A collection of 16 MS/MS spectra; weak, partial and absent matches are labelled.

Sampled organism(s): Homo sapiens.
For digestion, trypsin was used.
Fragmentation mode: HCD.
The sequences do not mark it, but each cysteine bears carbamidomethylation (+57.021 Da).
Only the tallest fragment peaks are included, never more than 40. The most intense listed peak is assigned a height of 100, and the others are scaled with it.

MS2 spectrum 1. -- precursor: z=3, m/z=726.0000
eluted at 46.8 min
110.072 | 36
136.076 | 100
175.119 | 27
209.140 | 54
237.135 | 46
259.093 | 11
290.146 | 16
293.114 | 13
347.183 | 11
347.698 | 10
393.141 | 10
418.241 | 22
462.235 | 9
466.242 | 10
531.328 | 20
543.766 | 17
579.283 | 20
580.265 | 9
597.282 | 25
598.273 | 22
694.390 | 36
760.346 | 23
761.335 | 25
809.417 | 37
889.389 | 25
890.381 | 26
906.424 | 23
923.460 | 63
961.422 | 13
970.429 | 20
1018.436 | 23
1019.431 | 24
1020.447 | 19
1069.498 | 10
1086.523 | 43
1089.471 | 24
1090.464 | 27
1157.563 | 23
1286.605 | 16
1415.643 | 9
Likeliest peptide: HVQTMYEEAYNDYLKDR at M+1
ID confidence: very likely
Matched intensity: 83%
Matched peaks:
immonium Y: 136.08
y7: 923.46
a2: 209.14
b2: 237.14
y8: 1086.52
y6: 809.42
immonium H: 110.07
y5: 694.39
y1: 175.12
b7: 889.39
b5: 597.28
b9: 1089.47
b8 13C: 1019.43
b6: 760.35
y9: 1157.56
b8: 1018.44
y3: 418.24
y9(2+): 579.28
y4: 531.33
y8(2+): 543.77
y2: 290.15
y10: 1286.61
internal YE: 293.11
y15-NH3(2+): 961.42
b3-H2O: 347.18
internal EE: 259.09
y5(2+): 347.70
internal YND: 393.14
b4: 466.24
y8-NH3: 1069.50
y11: 1415.64
y7(2+): 462.24

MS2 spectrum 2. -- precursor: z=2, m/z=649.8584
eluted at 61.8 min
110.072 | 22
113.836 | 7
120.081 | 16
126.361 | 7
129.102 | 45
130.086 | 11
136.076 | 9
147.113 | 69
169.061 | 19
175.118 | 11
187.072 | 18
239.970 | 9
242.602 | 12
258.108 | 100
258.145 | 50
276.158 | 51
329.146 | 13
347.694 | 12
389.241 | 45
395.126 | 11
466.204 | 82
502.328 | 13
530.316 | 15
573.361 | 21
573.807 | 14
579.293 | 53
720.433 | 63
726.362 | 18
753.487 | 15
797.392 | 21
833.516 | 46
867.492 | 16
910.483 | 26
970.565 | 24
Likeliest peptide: (+42.01)-SGAAHLFALLEK
ID confidence: near certain
Mass error: -0.6 ppm
Matched intensity: 86%
Matched peaks:
b3: 258.11
b5: 466.20
y1: 147.11
y6: 720.43
b6: 579.29
y2: 276.16
y2-H2O: 258.15
y7: 833.52
y3: 389.24
y1-H2O: 129.10
b9: 910.48
y8: 970.57
immonium H: 110.07
y5: 573.36
b8: 797.39
b2-H2O: 169.06
b2: 187.07
b7: 726.36
immonium F: 120.08
y4: 502.33
b4: 329.15
y1-NH3: 130.09

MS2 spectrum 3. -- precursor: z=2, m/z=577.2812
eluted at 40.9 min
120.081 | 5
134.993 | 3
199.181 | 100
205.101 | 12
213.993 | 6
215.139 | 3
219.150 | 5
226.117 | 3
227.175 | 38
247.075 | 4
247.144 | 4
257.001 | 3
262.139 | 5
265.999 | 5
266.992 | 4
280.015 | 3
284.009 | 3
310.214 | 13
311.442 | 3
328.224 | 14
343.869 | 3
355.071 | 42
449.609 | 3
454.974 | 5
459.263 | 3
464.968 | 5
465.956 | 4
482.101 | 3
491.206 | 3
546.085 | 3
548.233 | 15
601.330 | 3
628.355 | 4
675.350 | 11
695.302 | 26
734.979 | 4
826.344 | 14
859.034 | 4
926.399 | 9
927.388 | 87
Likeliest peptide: IITMFGNN(+0.98)DK
ID confidence: toss-up
Alternatives: IITMFGN(+0.98)NDK, toss-up
Same sequence; the site is what is uncertain.
Matched peaks, assuming the first:
a2: 199.18
y8: 927.39
b2: 227.18
y6: 695.30
y5: 548.23
b3: 328.22
y7: 826.34
b3-H2O: 310.21
immonium F: 120.08
y2: 262.14
y4: 491.21
b4: 459.26
internal IT: 215.14

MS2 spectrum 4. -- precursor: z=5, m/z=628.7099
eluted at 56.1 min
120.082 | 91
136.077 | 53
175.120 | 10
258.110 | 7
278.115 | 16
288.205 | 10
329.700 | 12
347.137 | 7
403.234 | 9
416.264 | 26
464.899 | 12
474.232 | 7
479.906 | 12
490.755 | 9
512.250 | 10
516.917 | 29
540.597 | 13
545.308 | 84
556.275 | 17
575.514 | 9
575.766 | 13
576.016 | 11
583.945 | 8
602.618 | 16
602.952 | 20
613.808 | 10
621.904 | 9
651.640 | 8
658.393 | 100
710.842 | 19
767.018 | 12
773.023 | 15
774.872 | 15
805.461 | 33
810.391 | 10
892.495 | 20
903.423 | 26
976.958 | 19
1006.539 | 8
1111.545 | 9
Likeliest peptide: GNKPDFHLAMPTEQAEGFYNSFLEQLR
ID confidence: very likely
Mass error: +8.3 ppm
Matched intensity: 74%
Matched peaks:
y5: 658.39
immonium F: 120.08
y4: 545.31
immonium Y: 136.08
y6: 805.46
b17-H2O(2+): 903.42
y3: 416.26
y7: 892.50
b18-H2O(2+): 976.96
b13-H2O(2+): 710.84
b10(2+): 556.28
internal YN: 278.12
b14-H2O(2+): 774.87
y5(2+): 329.70
b15-H2O(2+): 810.39
y1: 175.12
y2: 288.21
b5: 512.25
b9(2+): 490.76
b10: 1111.55
y6(2+): 403.23
y8: 1006.54
internal EQ: 258.11

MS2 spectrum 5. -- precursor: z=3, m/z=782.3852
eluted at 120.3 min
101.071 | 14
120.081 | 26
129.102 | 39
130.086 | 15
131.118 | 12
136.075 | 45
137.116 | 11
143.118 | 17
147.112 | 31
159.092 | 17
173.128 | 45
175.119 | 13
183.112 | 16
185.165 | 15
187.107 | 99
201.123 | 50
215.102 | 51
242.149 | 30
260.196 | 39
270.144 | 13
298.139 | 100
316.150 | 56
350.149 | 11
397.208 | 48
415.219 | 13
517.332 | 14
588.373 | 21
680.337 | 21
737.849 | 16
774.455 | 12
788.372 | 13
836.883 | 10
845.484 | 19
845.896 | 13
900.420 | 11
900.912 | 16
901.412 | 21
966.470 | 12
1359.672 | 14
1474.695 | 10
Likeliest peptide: DVTVLQNTDGNNNEAWAKDLK
ID confidence: very likely
Mass error: +1.8 ppm
Matched intensity: 76%
Matched peaks:
b3-H2O: 298.14
a2: 187.11
b3: 316.15
b2: 215.10
internal VT: 201.12
b4-H2O: 397.21
internal VT-CO: 173.13
y2: 260.20
y1-H2O: 129.10
y1: 147.11
internal LQ: 242.15
y12(2+): 680.34
y16-NH3(2+) 13C: 901.41
immonium W: 159.09
y16-NH3(2+): 900.91
internal VT-H2O: 183.11
y13(2+): 737.85
y1-NH3: 130.09
immonium Q: 101.07
y12: 1359.67
y14(2+): 788.37
b4: 415.22
y16-H2O(2+): 900.42
y13: 1474.70
y15-NH3(2+): 836.88

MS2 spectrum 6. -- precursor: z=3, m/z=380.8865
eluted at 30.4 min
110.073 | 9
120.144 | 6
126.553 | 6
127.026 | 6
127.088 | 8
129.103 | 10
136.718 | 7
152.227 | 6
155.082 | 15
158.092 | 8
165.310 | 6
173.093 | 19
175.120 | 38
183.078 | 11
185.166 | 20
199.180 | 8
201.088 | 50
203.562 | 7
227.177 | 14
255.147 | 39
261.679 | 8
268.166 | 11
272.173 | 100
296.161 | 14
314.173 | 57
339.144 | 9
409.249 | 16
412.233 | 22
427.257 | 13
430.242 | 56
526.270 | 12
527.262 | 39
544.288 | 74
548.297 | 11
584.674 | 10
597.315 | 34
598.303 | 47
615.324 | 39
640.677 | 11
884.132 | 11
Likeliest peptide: EALLVANGTPR
ID confidence: near certain
Mass error: +6.8 ppm
Matched intensity: 79%
Matched peaks:
y2: 272.17
y5: 544.29
b3: 314.17
y4: 430.24
b2: 201.09
y6-NH3: 598.30
y2-NH3: 255.15
y5-NH3: 527.26
y6: 615.32
y1: 175.12
y6-H2O: 597.32
y4-H2O: 412.23
a2: 173.09
b4-H2O: 409.25
b3-H2O: 296.16
internal LL: 227.18
b4: 427.26
b2-H2O: 183.08
internal LL-CO: 199.18
y1-NH3: 158.09

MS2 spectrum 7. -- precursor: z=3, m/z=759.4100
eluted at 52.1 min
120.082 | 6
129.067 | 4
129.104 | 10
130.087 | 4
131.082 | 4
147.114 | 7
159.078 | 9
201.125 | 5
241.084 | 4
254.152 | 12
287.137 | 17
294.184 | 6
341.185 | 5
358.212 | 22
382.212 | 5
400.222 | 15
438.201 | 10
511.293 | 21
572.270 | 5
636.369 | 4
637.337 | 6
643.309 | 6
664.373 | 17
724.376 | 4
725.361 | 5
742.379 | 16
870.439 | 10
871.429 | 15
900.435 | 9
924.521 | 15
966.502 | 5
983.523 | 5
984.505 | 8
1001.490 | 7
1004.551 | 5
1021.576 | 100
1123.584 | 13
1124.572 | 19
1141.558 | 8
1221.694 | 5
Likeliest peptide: SAQLGDAVQLASLPPAGDILPNK at M+1
ID confidence: toss-up
Alternatives: SAQLGDAVQ(+0.98)LASLPPAGDILPNK, long shot
A deamidated peptide is hard to tell from a heavier isotope of the unmodified one.
Matched peaks, assuming the first:
y10: 1021.58
y3: 358.21
y10(2+): 511.29
b12-NH3: 1124.57
b3: 287.14
b8: 742.38
y9: 924.52
b4: 400.22
b12-H2O: 1123.58
y1-H2O: 129.10
b9: 870.44
internal PPAGD: 438.20
b2: 159.08
y1: 147.11
b7: 643.31
b6: 572.27
y3-NH3: 341.19
b10: 983.52
b10-NH3: 966.50
y12: 1221.69
b4-H2O: 382.21
internal SL: 201.13
y10-NH3: 1004.55
internal AG: 129.07
y1-NH3: 130.09
y2(2+): 131.08

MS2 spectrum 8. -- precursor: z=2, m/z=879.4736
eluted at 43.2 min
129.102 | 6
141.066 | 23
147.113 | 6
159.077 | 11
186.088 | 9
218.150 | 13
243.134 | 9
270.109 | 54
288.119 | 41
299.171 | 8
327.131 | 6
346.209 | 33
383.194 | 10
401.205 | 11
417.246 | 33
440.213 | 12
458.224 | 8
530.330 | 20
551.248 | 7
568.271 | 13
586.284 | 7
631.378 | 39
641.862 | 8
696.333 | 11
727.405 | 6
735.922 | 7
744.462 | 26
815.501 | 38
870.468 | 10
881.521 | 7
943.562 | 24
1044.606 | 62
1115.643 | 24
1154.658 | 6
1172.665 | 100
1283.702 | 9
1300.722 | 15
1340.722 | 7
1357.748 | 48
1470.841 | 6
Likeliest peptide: GTELGQGATQALTLAGAAK
ID confidence: near certain
Mass error: +0.4 ppm
Matched intensity: 97%
Matched peaks:
y13: 1172.67
y11: 1044.61
b3-H2O: 270.11
y15: 1357.75
b3: 288.12
y7: 631.38
y9: 815.50
y5: 417.25
y4: 346.21
y8: 744.46
y10: 943.56
y12: 1115.64
b2-H2O: 141.07
y6: 530.33
y14: 1300.72
y2: 218.15
b6-H2O: 568.27
b5-H2O: 440.21
b2: 159.08
b4: 401.21
b8-H2O: 696.33
precursor-H2O(2+): 870.47
b4-H2O: 383.19
internal GQ: 186.09
y14-NH3: 1283.70
internal EL: 243.13
internal LGQ: 299.17
y14-H2O(2+): 641.86
b5: 458.22
y16(2+): 735.92
b6: 586.28
y15-NH3: 1340.72
y16: 1470.84
y13-H2O: 1154.66
y16-NH3(2+): 727.41
y1: 147.11
y1-H2O: 129.10

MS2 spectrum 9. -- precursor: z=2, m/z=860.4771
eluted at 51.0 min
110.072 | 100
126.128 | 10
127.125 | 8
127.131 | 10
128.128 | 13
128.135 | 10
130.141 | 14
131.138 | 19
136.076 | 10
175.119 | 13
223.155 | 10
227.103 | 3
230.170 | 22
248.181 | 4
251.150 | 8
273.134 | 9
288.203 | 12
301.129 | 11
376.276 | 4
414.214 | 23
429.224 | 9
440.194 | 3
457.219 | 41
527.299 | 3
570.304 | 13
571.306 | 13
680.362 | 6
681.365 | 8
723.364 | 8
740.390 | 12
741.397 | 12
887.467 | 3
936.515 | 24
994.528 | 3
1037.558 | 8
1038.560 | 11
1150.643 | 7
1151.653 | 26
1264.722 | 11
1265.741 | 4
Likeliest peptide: (+43.01)-LYHILTPVPPEELR
ID confidence: near certain
Mass error: +2.4 ppm
Matched intensity: 62%
Matched peaks:
immonium H: 110.07
b3: 457.22
y8: 936.52
internal YHI: 414.21
b4: 570.30
y1: 175.12
y6: 740.39
y2: 288.20
y9 13C: 1038.56
internal YH: 301.13
internal HI-CO: 223.16
immonium Y: 136.08
a3: 429.22
internal YH-CO: 273.13
y9: 1037.56
internal HI: 251.15
y6-NH3: 723.36
y10: 1150.64
internal PE: 227.10
internal YHIL: 527.30

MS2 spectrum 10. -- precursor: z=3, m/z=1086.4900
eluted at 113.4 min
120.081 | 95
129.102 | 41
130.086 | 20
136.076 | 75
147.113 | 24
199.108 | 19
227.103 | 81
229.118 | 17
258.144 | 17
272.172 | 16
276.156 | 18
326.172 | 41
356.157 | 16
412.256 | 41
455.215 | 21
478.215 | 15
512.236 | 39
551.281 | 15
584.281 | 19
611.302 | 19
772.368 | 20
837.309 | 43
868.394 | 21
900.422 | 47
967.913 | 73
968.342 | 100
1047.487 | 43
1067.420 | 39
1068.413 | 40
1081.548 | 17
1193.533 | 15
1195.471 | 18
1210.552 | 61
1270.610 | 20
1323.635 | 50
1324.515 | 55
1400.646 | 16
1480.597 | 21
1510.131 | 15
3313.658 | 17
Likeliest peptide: N(+0.98)GIQNMLQFYIPEVEGVEQVMDDESDEK
ID confidence: very likely
Alternatives: NGIQN(+0.98)MLQFYIPEVEGVEQVMDDESDEK, long shot
Same sequence; the site is what is uncertain.
Mass error: +1.7 ppm
Matched intensity: 82%
Matched peaks, assuming the first:
y8: 968.34
immonium F: 120.08
internal PE: 227.10
immonium Y: 136.08
y17(2+): 967.91
b10: 1210.55
y11: 1324.52
b11: 1323.64
b8: 900.42
y7: 837.31
b9: 1047.49
internal PEV: 326.17
y1-H2O: 129.10
internal PEVEG: 512.24
y9: 1067.42
y1: 147.11
y13: 1480.60
internal PEVE: 455.22
b7: 772.37
y1-NH3: 130.09
internal PEVEGV: 611.30
internal PE-CO: 199.11
y2: 276.16
y10: 1195.47
a3: 258.14
internal EV: 229.12
y4: 478.22
b10-NH3: 1193.53

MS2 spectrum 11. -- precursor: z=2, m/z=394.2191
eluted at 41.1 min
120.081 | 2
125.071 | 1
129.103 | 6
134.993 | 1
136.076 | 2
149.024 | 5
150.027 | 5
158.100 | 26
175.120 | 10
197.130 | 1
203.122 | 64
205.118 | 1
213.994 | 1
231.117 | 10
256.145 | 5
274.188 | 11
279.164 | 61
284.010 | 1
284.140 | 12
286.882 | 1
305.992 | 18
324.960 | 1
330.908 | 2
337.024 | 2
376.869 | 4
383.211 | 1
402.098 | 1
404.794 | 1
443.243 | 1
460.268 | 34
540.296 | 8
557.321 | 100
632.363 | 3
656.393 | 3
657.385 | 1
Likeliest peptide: MVPWVR
ID confidence: near certain
Mass error: +3.3 ppm
Matched intensity: 79%
Matched peaks:
y4: 557.32
a2: 203.12
y4(2+): 279.16
y3: 460.27
internal PW: 284.14
y2: 274.19
b2: 231.12
y1: 175.12
y4-NH3: 540.30
internal PW-CO: 256.15
y5: 656.39
internal VPW: 383.21
y3-NH3: 443.24
internal VP: 197.13

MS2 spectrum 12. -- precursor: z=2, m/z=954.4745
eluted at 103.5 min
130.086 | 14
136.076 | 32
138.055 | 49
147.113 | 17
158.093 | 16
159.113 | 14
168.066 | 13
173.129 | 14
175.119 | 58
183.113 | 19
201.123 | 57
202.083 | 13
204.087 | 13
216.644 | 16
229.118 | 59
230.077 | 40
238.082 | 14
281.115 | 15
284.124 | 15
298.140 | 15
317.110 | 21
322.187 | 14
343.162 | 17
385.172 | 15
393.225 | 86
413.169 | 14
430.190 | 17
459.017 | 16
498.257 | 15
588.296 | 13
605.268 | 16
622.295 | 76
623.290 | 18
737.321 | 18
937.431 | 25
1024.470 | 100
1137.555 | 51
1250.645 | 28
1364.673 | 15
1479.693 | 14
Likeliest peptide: IDLSN(+0.98)NLISSIDNDAFR
ID confidence: very likely
Mass error: +3.8 ppm
Matched intensity: 67%
Matched peaks:
y9: 1024.47
y3: 393.23
y5: 622.30
b2: 229.12
y1: 175.12
a2: 201.12
y10: 1137.56
internal N(+0.98)N: 230.08
y11: 1250.65
y8: 937.43
internal SN(+0.98)N: 317.11
y6: 737.32
internal LSN(+0.98)N: 430.19
internal N(+0.98)NL: 343.16
y5-NH3: 605.27
y1-NH3: 158.09
y12: 1364.67
y2: 322.19
internal N(+0.98)N-CO: 202.08

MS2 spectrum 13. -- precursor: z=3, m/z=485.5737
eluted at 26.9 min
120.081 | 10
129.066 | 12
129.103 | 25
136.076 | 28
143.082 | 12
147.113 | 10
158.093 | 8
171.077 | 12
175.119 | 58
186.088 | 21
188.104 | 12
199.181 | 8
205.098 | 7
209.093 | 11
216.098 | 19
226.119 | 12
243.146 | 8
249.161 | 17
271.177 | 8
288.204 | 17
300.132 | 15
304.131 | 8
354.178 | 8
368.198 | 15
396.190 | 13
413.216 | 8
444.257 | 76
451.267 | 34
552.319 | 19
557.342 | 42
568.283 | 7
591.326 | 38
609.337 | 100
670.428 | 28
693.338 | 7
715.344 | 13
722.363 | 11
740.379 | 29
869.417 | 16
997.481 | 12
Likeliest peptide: NTNKQEMGTYLR
ID confidence: near certain
Mass error: +0.6 ppm
Matched intensity: 54%
Matched peaks:
y5: 609.34
y1: 175.12
y5-H2O: 591.33
y3: 451.27
y6: 740.38
immonium Y: 136.08
b2: 216.10
y4: 552.32
y2: 288.20
y7: 869.42
b6: 715.34
y8: 997.48
a2: 188.10
y6-H2O: 722.36
y2-NH3: 271.18
y1-NH3: 158.09
internal NK: 243.15
b5-H2O: 568.28

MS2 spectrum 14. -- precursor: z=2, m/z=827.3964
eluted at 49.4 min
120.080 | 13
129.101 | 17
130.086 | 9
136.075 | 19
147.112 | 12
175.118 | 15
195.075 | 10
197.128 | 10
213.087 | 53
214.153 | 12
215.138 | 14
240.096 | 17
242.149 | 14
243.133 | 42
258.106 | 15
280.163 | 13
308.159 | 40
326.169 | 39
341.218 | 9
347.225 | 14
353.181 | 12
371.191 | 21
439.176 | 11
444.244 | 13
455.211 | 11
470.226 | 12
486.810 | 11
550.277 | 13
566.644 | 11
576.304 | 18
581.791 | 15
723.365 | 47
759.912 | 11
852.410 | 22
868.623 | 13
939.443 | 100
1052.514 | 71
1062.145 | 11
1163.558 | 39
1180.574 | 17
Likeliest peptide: ETLEQLSEFNDSLK at M+1
ID confidence: very likely
Matched intensity: 78%
Matched peaks:
y8: 939.44
y9: 1052.51
b2-H2O: 213.09
y6: 723.37
internal LE: 243.13
b3-H2O: 326.17
y10-NH3: 1163.56
y7: 852.41
internal LEQ: 371.19
y5: 576.30
y10: 1180.57
y1-H2O: 129.10
internal EQ-H2O: 240.10
internal EQ: 258.11
y10-H2O(2+): 581.79
y3: 347.23
internal QL: 242.15
internal TL: 215.14
y4-H2O: 444.24
immonium F: 120.08
internal LEQ-H2O: 353.18
y1: 147.11
internal QL-CO: 214.15
y8(2+): 470.23
b4-H2O: 455.21
internal TL-H2O: 197.13
y1-NH3: 130.09

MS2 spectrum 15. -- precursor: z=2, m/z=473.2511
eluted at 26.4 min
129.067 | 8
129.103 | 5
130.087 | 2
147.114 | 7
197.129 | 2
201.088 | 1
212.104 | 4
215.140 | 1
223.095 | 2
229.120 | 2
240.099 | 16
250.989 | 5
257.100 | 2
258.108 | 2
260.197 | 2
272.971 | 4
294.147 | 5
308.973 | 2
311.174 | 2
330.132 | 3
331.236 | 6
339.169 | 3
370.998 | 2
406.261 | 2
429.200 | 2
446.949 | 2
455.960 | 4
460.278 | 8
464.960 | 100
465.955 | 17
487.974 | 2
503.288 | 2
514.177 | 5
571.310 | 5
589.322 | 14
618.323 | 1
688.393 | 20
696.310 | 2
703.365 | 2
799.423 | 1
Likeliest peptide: EQVEQ(+0.98)ALK
ID confidence: near certain
Mass error: +6.5 ppm
Matched intensity: 34%
Matched peaks:
y6: 688.39
b2-H2O: 240.10
y5: 589.32
y4: 460.28
y1: 147.11
y3: 331.24
y5-H2O: 571.31
y1-H2O: 129.10
internal EQ(+0.98)A: 330.13
b3-H2O: 339.17
y2: 260.20
b2: 258.11
internal VEQ(+0.98)A: 429.20
y1-NH3: 130.09
y7-NH3: 799.42

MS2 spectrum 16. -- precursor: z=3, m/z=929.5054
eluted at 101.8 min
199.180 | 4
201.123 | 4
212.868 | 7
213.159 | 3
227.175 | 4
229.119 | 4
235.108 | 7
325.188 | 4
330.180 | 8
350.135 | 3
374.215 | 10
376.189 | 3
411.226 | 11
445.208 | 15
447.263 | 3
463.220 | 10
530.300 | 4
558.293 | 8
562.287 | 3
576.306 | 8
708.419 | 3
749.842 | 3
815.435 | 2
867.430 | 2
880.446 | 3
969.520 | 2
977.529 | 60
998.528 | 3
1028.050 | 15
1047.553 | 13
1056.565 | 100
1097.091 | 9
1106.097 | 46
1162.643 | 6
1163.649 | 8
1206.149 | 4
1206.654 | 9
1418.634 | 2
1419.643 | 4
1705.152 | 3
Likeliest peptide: LN(+0.98)FSLVGTPLSAFGNLRPVLAEDAQR
ID confidence: very likely
Mass error: +6.5 ppm
Matched intensity: 82%
Matched peaks:
y20(2+): 1056.57
y18(2+): 977.53
y21(2+): 1106.10
y19(2+): 1028.05
b4-H2O: 445.21
y20-H2O(2+): 1047.55
b4: 463.22
y3: 374.22
y23(2+) 13C: 1206.65
y21-H2O(2+): 1097.09
b5: 576.31
b5-H2O: 558.29
internal FS: 235.11
y22(2+): 1162.64
y23(2+): 1206.15
b2: 229.12
a2: 201.12
internal N(+0.98)FS: 350.14
b3: 376.19
internal LV: 213.16
y9: 998.53
internal FSLV: 447.26
b8-H2O: 815.44